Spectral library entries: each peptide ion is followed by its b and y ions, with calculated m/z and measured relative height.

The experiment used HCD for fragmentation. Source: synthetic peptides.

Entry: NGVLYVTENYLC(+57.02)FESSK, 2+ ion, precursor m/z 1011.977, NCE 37
136.0737; 20 Y immonium
147.1128; 6 y1
172.0717; 54 b2
234.1448; 8 y2
271.1401; 100 b3
321.1768; 17 y3
384.2242; 13 b4
450.2195; 13 y4
547.2875; 2 b5
597.2878; 18 y5
757.3185; 29 y6
870.4026; 16 y7
1033.4659; 7 y8
1147.5088; 7 y9
1276.5514; 3 y10
1377.5991; 10 y11
1639.7308; 4 y13

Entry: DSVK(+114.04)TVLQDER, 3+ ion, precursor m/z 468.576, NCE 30
175.1190; 19 y1
203.0663; 19 b2
272.6399; 2 b4 2+
274.1272; 2 y4 2+
302.1347; 2 b3
304.1616; 71 y2
330.6692; 10 y5 2+
419.1885; 42 y3
429.2400; 2 b7 2+
544.2725; 4 b4
547.2471; 93 y4
551.7962; 22 y8 2+
601.3304; 12 y9 2+
645.3203; 12 b5
660.3311; 100 y5
744.3887; 13 b6
759.3995; 22 y6
857.4727; 2 b7
860.4472; 26 y7

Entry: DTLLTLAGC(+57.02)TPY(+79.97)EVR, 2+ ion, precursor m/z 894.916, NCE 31
175.1190; 8 y1
217.0819; 9 b2
274.1874; 9 y2
330.1660; 25 b3
443.2500; 12 b4
544.2977; 14 b5
728.4189; 3 b7
743.3124; 34 y5
844.3600; 25 y6
1004.3907; 13 y7
1061.4122; 100 y8
1132.4493; 82 y9
1245.5333; 33 y10
1346.5811; 39 y11

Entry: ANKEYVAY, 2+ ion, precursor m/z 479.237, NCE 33
182.0812; 100 y1
186.0873; 4 b2
253.1183; 31 y2
314.1823; 6 b3
352.1867; 2 y3
443.2249; 10 b4
606.2882; 18 b5
705.3566; 13 b6
772.3876; 3 y6
776.3937; 5 b7

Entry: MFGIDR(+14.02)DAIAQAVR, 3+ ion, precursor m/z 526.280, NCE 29
175.1190; 2 y1
279.1162; 5 b2
336.1376; 2 b3
345.2245; 2 y3
473.2831; 3 y4
507.2962; 6 y9 2+
544.3202; 11 y5
564.8096; 7 y10 2+
621.3517; 5 y11 2+
649.8624; 100 y12 2+
657.4042; 1 y6
723.3966; 58 y13 2+
920.4294; 3 b8

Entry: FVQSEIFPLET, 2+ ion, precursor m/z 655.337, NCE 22
120.0655; 17 y1
247.1441; 14 b2
249.1081; 21 y2
362.1922; 3 y3
375.2027; 18 b3
459.2449; 100 y4
462.2347; 4 b4
591.2773; 26 b5
606.3134; 82 y5
704.3614; 64 b6
719.3974; 3 y6
848.4400; 1 y7
851.4298; 73 b7
935.4720; 4 y8
948.4825; 9 b8
1061.5667; 30 b9
1063.5306; 4 y9
1190.6093; 12 b10